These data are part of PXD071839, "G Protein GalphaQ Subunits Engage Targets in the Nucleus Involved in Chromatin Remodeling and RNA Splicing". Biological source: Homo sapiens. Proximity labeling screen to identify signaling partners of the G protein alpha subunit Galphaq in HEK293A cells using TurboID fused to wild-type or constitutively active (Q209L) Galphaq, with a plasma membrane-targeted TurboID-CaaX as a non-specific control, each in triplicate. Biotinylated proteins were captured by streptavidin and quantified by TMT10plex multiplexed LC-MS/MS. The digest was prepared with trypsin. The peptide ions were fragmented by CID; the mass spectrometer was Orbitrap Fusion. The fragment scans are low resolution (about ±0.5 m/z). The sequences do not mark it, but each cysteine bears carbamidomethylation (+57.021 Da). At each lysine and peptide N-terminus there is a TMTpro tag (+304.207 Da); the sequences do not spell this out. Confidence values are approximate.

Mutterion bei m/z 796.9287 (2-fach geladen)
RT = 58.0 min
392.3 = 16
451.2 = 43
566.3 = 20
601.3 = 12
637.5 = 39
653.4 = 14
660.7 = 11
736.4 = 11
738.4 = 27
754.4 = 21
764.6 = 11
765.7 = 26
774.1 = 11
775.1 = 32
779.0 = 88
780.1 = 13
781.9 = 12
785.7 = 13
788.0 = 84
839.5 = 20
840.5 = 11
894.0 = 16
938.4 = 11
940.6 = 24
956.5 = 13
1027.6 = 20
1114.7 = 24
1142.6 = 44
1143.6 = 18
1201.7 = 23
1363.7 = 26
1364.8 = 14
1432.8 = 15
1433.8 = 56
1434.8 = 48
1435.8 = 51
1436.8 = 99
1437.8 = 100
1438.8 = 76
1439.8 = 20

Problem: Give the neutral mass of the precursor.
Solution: The expression (m/z − 1.00728) × 2 evaluates to 1591.843 Da.

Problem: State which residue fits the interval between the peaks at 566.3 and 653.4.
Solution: Measured gap 87.1 versus residue mass 87.0: a match to serine (S).

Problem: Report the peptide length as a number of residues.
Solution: Number of residues: 10.

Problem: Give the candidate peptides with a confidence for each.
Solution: SSSSTTTGEK (firm)

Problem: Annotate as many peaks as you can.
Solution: 392.3 [b1], 451.2 [y1 or a2], 566.3 [b3], 601.3 [y9^2], 637.5 [y3], 653.4 [b4], 736.4 [b5-H2O], 738.4 [y4], 754.4 [b5], 788.0 [p-H2O^2], 839.5 [y5], 840.5 [y5 13C], 938.4 [b7-H2O], 940.6 [y6], 956.5 [b7], 1027.6 [y7], 1114.7 [y8], 1142.6 [b9], 1143.6 [b9 13C], 1201.7 [y9]

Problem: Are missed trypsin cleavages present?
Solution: Zero.